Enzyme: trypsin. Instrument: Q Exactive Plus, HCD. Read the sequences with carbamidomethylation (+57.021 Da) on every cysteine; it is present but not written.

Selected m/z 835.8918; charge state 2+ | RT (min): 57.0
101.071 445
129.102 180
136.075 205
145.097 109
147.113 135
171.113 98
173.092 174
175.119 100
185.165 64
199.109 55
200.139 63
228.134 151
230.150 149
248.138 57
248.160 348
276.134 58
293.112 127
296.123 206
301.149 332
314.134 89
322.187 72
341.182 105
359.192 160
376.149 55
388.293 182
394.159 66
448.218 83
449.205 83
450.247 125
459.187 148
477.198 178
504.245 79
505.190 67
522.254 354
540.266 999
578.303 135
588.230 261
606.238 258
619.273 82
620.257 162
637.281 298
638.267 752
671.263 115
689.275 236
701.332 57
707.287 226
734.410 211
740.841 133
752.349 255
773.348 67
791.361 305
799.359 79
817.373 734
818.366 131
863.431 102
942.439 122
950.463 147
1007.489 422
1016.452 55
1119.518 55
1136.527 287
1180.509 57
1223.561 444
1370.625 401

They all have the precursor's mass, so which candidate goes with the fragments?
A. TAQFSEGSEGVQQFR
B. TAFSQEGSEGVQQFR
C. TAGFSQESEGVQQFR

Answer: A (TAQFSEGSEGVQQFR).

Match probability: 0.99
Peak annotations:
101.071,imm. Q
145.097,a2
173.092,b2
175.119,y1
301.149,b3
322.187,y2
448.218,b4
450.247,y3
504.245,y9++
578.303,y4
740.841,y13-H2O++
863.431,y7
950.463,y8
1007.489,y9
1119.518,y10-NH3
1136.527,y10
1223.561,y11
1370.625,y12